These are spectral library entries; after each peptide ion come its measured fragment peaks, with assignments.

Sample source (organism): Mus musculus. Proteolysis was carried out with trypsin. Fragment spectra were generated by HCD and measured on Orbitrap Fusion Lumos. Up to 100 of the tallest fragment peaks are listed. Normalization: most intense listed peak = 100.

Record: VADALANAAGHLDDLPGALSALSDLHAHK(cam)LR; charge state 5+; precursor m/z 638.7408
1) 120.081, 4
2) 131.081, 3 internal SA-CO
3) 143.118, 15 a2
4) 155.081, 15 internal PG
5) 157.133, 5 internal AL-CO
6) 159.077, 5 internal SA
7) 171.113, 15 b2
8) 175.119, 6 y1
9) 185.128, 4 internal AL
10) 187.071, 7 internal AD
11) 198.124, 3
12) 201.124, 3 internal LS
13) 226.119, 18 internal PGA
14) 254.151, 4 internal ALS-H2O
15) 258.110, 6 internal ADA
16) 272.161, 5 internal ALS
17) 286.141, 14 b3
18) 288.204, 4 y2
19) 300.157, 8 internal DAL
20) 311.207, 4
21) 329.181, 3 a4
22) 339.204, 4 internal LPGA
23) 357.178, 8 b4
24) 371.193, 7 internal ADAL
25) 408.224, 3
26) 409.742, 8 y6++
27) 426.236, 3 internal PGALS
28) 442.254, 5
29) 466.285, 14 y7++
30) 470.263, 7 b5
31) 473.320, 7 y3
32) 523.799, 6 y8++
33) 524.289, 4
34) 538.242, 3
35) 541.292, 4
36) 567.313, 34 y9++
37) 575.660, 4
38) 575.994, 5
39) 581.664, 22 y16+++
40) 609.278, 3
41) 610.376, 17 y4
42) 614.847, 3 y10-H2O++
43) 623.857, 43 y10++
44) 650.361, 3
45) 651.333, 3
46) 659.374, 40 y11++
47) 667.823, 19 b14++
48) 680.337, 4
49) 681.417, 24 y5
50) 693.886, 8 y12-H2O++
51) 694.377, 8 y12-NH3++
52) 702.892, 100 y12++
53) 708.376, 3 b8-H2O
54) 710.370, 3
55) 722.350, 3
56) 724.367, 10 b15++
57) 750.412, 4
58) 752.340, 6
59) 759.431, 22 y13++
60) 780.387, 4 b9-NH3
61) 793.395, 4
62) 794.356, 8
63) 794.952, 7 y14++
64) 795.424, 9
65) 801.404, 6 b17++
66) 814.448, 4 y15-H2O++
67) 818.475, 18 y6
68) 823.463, 21 y15++
69) 837.429, 3
70) 862.985, 3 y16-H2O++
71) 863.469, 4 y16-NH3++
72) 865.393, 16
73) 866.384, 4
74) 871.991, 19 y16++
75) 876.412, 3
76) 883.801, 3 y25+++
77) 907.455, 12
78) 907.819, 8
79) 908.474, 4
80) 931.559, 7 y7
81) 932.534, 4
82) 978.469, 18
83) 1046.578, 5 y8
84) 1049.507, 4
85) 1050.532, 3
86) 1061.497, 4
87) 1091.548, 6
88) 1132.540, 7
89) 1133.606, 15
90) 1162.589, 4
91) 1164.532, 9
92) 1203.577, 4
93) 1235.555, 4
94) 1246.672, 4
95) 1277.610, 11
96) 1317.679, 3
97) 1334.628, 15 b14
98) 1348.646, 4
99) 1404.761, 3 y12
100) 1447.713, 18 b15
Reliability: highly likely

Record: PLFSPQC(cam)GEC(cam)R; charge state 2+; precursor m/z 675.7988
1) 120.081, 12 immonium F
2) 129.102, 3
3) 133.043, 2 immonium C(cam)
4) 157.098, 2 internal SP-CO
5) 158.093, 2 y1-NH3
6) 167.082, 1 internal SP-H2O
7) 175.119, 8 y1
8) 183.150, 100 a2
9) 185.093, 2 internal SP
10) 198.124, 2 internal PQ-CO
11) 207.114, 3 internal FS-CO
12) 211.145, 69 b2
13) 226.119, 9 internal PQ
14) 233.166, 5 internal LF-CO
15) 235.109, 6 internal FS
16) 243.147, 1
17) 261.161, 4 internal LF
18) 272.072, 2
19) 275.119, 1
20) 295.142, 2
21) 298.178, 3
22) 313.155, 1
23) 314.153, 1
24) 318.125, 6 y2-NH3
25) 329.093, 2 internal C(cam)GE-H2O
26) 330.183, 2 internal LFS-H2O
27) 335.152, 20 y2
28) 347.104, 5 internal C(cam)GE
29) 348.194, 3 internal LFS
30) 358.214, 13 b3
31) 386.152, 6 internal PQC(cam)
32) 396.153, 2 y6-H2O++
33) 400.226, 2
34) 417.253, 2 a4
35) 427.238, 4 b4-H2O
36) 443.175, 2 internal PQC(cam)G
37) 445.163, 2
38) 445.247, 6 b4
39) 453.685, 18 y7++
40) 458.139, 1
41) 464.195, 2 y3
42) 473.187, 1 internal SPQC(cam)
43) 475.165, 1 internal QC(cam)GE
44) 486.180, 1
45) 488.196, 2 y8-H2O++
46) 497.202, 3 y8++
47) 504.192, 2 y4-NH3
48) 507.137, 2 internal C(cam)GEC(cam)
49) 521.217, 11 y4
50) 544.221, 1
51) 555.195, 1
52) 572.217, 5 internal PQC(cam)GE
53) 621.219, 1
54) 659.253, 2
55) 664.223, 7 y5-NH3
56) 681.248, 19 y5
57) 732.249, 2 internal PQC(cam)GEC(cam)
58) 749.276, 2
59) 750.261, 1
60) 791.297, 2 y6-H2O
61) 792.280, 7 y6-NH3
62) 809.306, 11 y6
63) 815.351, 3
64) 819.287, 1
65) 846.330, 3
66) 871.325, 1
67) 872.311, 2
68) 888.351, 1 y7-H2O
69) 889.332, 10 y7-NH3
70) 902.384, 2
71) 906.359, 82 y7
72) 963.384, 3
73) 975.384, 4 y8-H2O
74) 976.366, 3 y8-NH3
75) 993.393, 50 y8
76) 1003.387, 1
77) 1049.451, 2
78) 1110.450, 1
79) 1122.451, 4 y9-H2O
80) 1123.433, 3 y9-NH3
81) 1140.460, 66 y9
82) 1141.443, 4
83) 1253.544, 18 y10
84) 1254.569, 1
Reliability: almost certain

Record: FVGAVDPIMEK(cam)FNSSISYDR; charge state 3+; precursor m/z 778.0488
1) 120.080, 93 immonium F
2) 129.065, 4 internal GA
3) 129.102, 7 internal VG-CO
4) 136.075, 3 immonium Y
5) 141.102, 4
6) 157.097, 3 internal VG
7) 169.097, 3
8) 173.091, 4
9) 173.128, 4 internal SI-CO
10) 175.119, 22 y1
11) 183.113, 4 internal SI-H2O
12) 183.149, 20 internal PI-CO
13) 185.092, 4 internal DP-CO
14) 186.124, 8
15) 187.071, 3
16) 201.122, 4 internal SI
17) 211.144, 20 internal PI
18) 213.086, 6 internal DP
19) 215.102, 7 internal VD
20) 219.149, 100 a2
21) 228.134, 14 internal VGA
22) 230.114, 3
23) 247.144, 28 b2
24) 280.131, 4
25) 286.141, 4 internal AVD
26) 290.147, 4 y2
27) 297.156, 3
28) 300.193, 3
29) 304.166, 31 b3
30) 312.158, 3 internal VDP
31) 326.171, 10 internal DPI
32) 327.200, 3
33) 330.183, 3
34) 335.147, 3
35) 342.184, 6 internal PIM
36) 343.164, 12 internal GAVD
37) 347.208, 8 a4
38) 375.204, 13 b4
39) 425.242, 3 internal VDPI
40) 440.214, 7
41) 445.226, 3
42) 446.266, 3
43) 453.215, 6 y3
44) 457.215, 4 internal DPIM
45) 471.232, 9
46) 521.228, 3
47) 540.244, 20 y4
48) 553.300, 6
49) 586.260, 5
50) 637.315, 9 y10++
51) 653.329, 7 y5
52) 656.343, 6 internal PIMEK(cam)
53) 684.339, 4
54) 692.831, 3 y11-H2O++
55) 701.834, 7 y11++
56) 740.361, 11 y6
57) 767.355, 29 y12++
58) 803.409, 5 internal PIMEK(cam)F
59) 813.397, 3
60) 823.898, 9 y13++
61) 827.394, 18 y7
62) 828.385, 3
63) 838.512, 8
64) 849.920, 5
65) 863.406, 6 y14-H2O++
66) 863.914, 9 y14-NH3++
67) 872.425, 92 y14++
68) 897.323, 5
69) 898.338, 5
70) 903.479, 3
71) 917.456, 3
72) 918.443, 3
73) 921.420, 3 y15-NH3++
74) 924.413, 6 y8-NH3
75) 929.936, 25 y15++
76) 941.433, 37 y8
77) 979.476, 5 y16++
78) 1008.615, 3
79) 1015.480, 3
80) 1043.497, 22 y18++
81) 1070.500, 3 y9-H2O
82) 1071.470, 4 y9-NH3
83) 1088.499, 65 y9
84) 1095.655, 7
85) 1099.500, 3
86) 1228.571, 3
87) 1256.601, 3 y10-NH3
88) 1269.697, 3
89) 1273.615, 39 y10
90) 1278.771, 3
91) 1384.657, 6 y11-H2O
92) 1385.633, 4 y11-NH3
93) 1402.654, 44 y11
94) 1516.680, 3 y12-NH3
95) 1533.698, 57 y12
96) 1569.719, 3
97) 1646.776, 9 y13
98) 1743.826, 24 y14
99) 1858.838, 7 y15
100) 1859.802, 3
Reliability: highly likely

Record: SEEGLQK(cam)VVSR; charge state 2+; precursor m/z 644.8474
1) 126.055, 10
2) 129.102, 13
3) 141.102, 13
4) 143.118, 10 internal GL-CO
5) 144.065, 3
6) 147.112, 3
7) 154.050, 12
8) 158.092, 5 y1-NH3
9) 167.092, 10
10) 169.097, 4
11) 171.076, 17
12) 171.113, 6 internal GL
13) 175.119, 29 y1
14) 186.124, 8
15) 187.071, 10 internal EG
16) 189.087, 79 a2
17) 199.071, 6 b2-H2O
18) 217.082, 76 b2
19) 240.133, 3
20) 241.082, 4 internal EE-H2O
21) 242.150, 4 internal LQ
22) 245.124, 9 y2-NH3
23) 246.181, 3
24) 252.136, 3
25) 257.153, 3
26) 259.093, 5 internal EE
27) 262.151, 34 y2
28) 280.130, 15
29) 282.134, 4
30) 285.145, 6
31) 286.140, 5
32) 296.173, 7
33) 297.156, 4
34) 298.104, 5 internal EEG-H2O
35) 299.171, 6 internal GLQ
36) 314.185, 5 internal QK(cam)
37) 315.147, 4
38) 316.114, 4 internal EEG
39) 323.204, 3 y5++
40) 328.114, 5 b3-H2O
41) 344.109, 5
42) 344.195, 3 y3-NH3
43) 346.124, 9 b3
44) 356.212, 4
45) 361.220, 45 y3
46) 367.127, 4
47) 371.228, 5
48) 378.230, 9 y6-H2O++
49) 378.722, 12 y6-NH3++
50) 384.259, 3 internal K(cam)VV
51) 385.138, 8 b4-H2O
52) 387.234, 3 y6++
53) 396.224, 3
54) 403.148, 19 b4
55) 410.210, 4
56) 413.249, 4 internal QK(cam)V
57) 414.191, 4
58) 426.262, 4
59) 428.219, 4
60) 443.779, 7 y7++
61) 449.779, 4
62) 460.289, 60 y4
63) 463.773, 4 y8-NH3++
64) 470.251, 5
65) 472.290, 21 y8++
66) 480.218, 3
67) 488.237, 11 a5
68) 498.219, 4 b5-H2O
69) 505.289, 5
70) 514.294, 4
71) 516.234, 5 b5
72) 519.292, 5
73) 527.805, 17 y9-H2O++
74) 536.811, 17 y9++
75) 583.349, 7
76) 592.328, 6 y10-H2O++
77) 600.384, 9
78) 601.329, 5 y10++
79) 622.338, 7
80) 628.376, 5 y5-NH3
81) 635.832, 5 p-H2O++
82) 682.416, 4
83) 711.416, 3
84) 712.400, 7
85) 716.442, 3
86) 728.443, 9
87) 755.449, 10 y6-H2O
88) 756.436, 22 y6-NH3
89) 773.463, 100 y6
90) 811.468, 3
91) 886.546, 30 y7
92) 898.542, 6
93) 900.453, 4
94) 926.536, 7 y8-NH3
95) 928.464, 4 b8
96) 943.566, 89 y8
97) 1027.563, 7
98) 1054.599, 13 y9-H2O
99) 1072.607, 74 y9
100) 1094.533, 5
Reliability: highly likely

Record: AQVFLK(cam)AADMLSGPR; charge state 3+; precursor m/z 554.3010
1) 120.081, 30 immonium F
2) 129.102, 20
3) 136.076, 8
4) 141.102, 9
5) 147.113, 4
6) 155.082, 4 internal GP
7) 157.098, 6
8) 157.134, 2
9) 166.050, 10
10) 169.097, 15
11) 172.109, 4 a2
12) 175.120, 5 y1
13) 183.077, 29 b2-NH3
14) 183.112, 4
15) 183.151, 4
16) 185.165, 6
17) 186.124, 27
18) 200.103, 60 b2
19) 200.140, 4
20) 219.150, 13 internal VF-CO
21) 227.102, 3
22) 233.165, 8
23) 234.145, 5
24) 235.107, 3
25) 240.134, 4
26) 247.145, 15 internal VF
27) 255.146, 5 y2-NH3
28) 259.144, 2
29) 263.104, 7
30) 272.174, 3 y2
31) 282.182, 11
32) 285.152, 2
33) 299.174, 8 b3
34) 312.168, 5 y3-NH3
35) 329.193, 11 y3
36) 358.200, 3
37) 398.233, 6
38) 399.201, 5 y4-NH3
39) 401.237, 3
40) 404.251, 4
41) 415.228, 3
42) 416.227, 42 y4
43) 429.244, 3
44) 443.229, 5 internal K(cam)AAD
45) 456.748, 3
46) 457.244, 3
47) 472.280, 9
48) 481.339, 4
49) 484.263, 3
50) 500.293, 3
51) 511.287, 4
52) 514.766, 3
53) 517.310, 3
54) 519.261, 3
55) 524.618, 3
56) 526.263, 3
57) 529.309, 23 y5
58) 536.277, 5
59) 537.263, 3
60) 545.318, 3
61) 551.789, 37 y10++
62) 556.305, 4
63) 571.297, 2
64) 576.300, 17
65) 588.368, 2
66) 599.348, 3
67) 608.331, 19 y11++
68) 616.380, 3
69) 619.310, 3
70) 660.350, 31 y6
71) 681.865, 32 y12++
72) 687.381, 3
73) 689.384, 16
74) 703.380, 6
75) 708.891, 3
76) 727.408, 3 b6-NH3
77) 731.399, 31 y13++
78) 758.376, 3
79) 764.433, 5
80) 765.426, 3
81) 766.418, 3
82) 775.378, 28 y7
83) 786.404, 3
84) 786.917, 8 y14-NH3++
85) 802.444, 7
86) 804.411, 19
87) 815.481, 3 b7
88) 834.434, 3
89) 846.413, 49 y8
90) 894.443, 4
91) 895.448, 9
92) 899.462, 3
93) 913.473, 5
94) 917.450, 100 y9
95) 933.480, 3
96) 951.478, 17
97) 1001.535, 9 b9
98) 1102.563, 33 y10
99) 1215.648, 15 y11
100) 1216.637, 3
Reliability: highly likely